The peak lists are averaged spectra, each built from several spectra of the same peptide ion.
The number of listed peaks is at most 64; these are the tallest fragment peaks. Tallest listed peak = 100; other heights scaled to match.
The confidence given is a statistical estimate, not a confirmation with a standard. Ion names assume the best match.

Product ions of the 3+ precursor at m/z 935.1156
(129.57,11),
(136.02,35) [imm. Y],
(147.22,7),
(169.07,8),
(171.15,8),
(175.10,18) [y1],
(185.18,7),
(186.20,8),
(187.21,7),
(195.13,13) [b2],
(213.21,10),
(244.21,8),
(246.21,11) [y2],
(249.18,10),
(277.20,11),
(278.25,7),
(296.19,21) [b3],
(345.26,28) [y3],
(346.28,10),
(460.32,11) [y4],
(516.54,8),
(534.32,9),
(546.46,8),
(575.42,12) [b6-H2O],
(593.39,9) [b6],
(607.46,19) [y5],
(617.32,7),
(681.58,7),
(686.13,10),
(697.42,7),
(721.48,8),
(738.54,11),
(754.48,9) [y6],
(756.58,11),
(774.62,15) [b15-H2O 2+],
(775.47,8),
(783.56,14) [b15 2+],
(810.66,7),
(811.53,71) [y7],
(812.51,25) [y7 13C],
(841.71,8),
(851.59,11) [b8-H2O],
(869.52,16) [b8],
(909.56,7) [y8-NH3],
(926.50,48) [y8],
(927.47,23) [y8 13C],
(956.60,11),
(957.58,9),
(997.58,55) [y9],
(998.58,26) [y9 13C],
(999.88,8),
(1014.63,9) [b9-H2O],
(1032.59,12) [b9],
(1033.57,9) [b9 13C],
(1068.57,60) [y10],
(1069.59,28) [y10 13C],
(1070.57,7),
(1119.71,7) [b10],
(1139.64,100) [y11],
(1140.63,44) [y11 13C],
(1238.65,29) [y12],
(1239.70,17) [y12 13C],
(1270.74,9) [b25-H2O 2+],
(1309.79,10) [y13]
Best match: GHTPTVYLYSSSSNAVAAADGFFDVAR (confident)
Calculated monoisotopic mass: 2802.3249 Da
Cleavages seen: 19 of 26

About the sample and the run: The analysed material came from Zea mays. The technique used to fragment the peptides was HCD. Fragments were measured at unit resolution, so match them within 0.5 m/z.